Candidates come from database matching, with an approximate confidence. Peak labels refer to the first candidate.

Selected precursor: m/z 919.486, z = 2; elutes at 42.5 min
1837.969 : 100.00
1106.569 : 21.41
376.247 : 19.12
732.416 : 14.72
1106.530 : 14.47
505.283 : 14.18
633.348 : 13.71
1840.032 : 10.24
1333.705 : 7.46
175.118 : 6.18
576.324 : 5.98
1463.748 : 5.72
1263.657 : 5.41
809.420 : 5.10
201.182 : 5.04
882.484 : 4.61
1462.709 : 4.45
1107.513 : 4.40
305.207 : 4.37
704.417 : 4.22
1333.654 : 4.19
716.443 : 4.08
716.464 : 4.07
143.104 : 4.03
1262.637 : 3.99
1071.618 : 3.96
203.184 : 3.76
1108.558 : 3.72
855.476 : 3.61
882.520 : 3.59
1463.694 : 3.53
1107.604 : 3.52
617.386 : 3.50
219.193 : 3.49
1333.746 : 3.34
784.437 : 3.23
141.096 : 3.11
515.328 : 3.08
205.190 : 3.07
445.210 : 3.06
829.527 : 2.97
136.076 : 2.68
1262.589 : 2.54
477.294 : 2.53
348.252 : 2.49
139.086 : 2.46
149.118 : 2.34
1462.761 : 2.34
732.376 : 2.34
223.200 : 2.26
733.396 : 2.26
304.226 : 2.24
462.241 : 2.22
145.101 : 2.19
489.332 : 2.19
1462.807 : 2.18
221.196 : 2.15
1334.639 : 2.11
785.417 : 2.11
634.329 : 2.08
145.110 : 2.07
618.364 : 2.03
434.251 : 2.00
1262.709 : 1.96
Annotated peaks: 175.118 -> y1, 348.252 -> a1, 376.247 -> b1, 445.210 -> y3-NH3, 462.241 -> y3, 477.294 -> a2, 505.283 -> b2, 576.324 -> b3, 633.348 -> b4, 704.417 -> a5, 732.416 -> b5, 809.420 -> y6, 882.484 -> b7-H2O, 1106.569 -> y9, 1262.637 -> y11, 1263.657 -> b10, 1333.705 -> y12, 1462.709 -> y13, 1837.969 -> parent
Leading candidate: [+304.2054]-AEAGVPAEFSIWTR [high, 99%]
Calculated mass: 1836.9677 Da
Matched intensity: 61%
Bonds covered: 9 of 13
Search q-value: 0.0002
Protein: Calponin-homology (CH) domain-containing protein (FLNA, A0ABI7VSR4)
Location: 2251-2264
Measured neutral mass: 1836.957 Da
Order taken from the database: P6-E8, F9-S10, W12-T13

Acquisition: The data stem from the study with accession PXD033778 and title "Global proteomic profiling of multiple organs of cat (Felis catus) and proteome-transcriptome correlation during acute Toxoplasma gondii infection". Sample species: Felis catus. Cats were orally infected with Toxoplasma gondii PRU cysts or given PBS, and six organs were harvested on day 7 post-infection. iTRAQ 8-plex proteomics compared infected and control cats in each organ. Conditions of this sample: time: 7 days post-infection. Proteolytic enzyme: trypsin. Note that the instrument was TripleTOF 5600.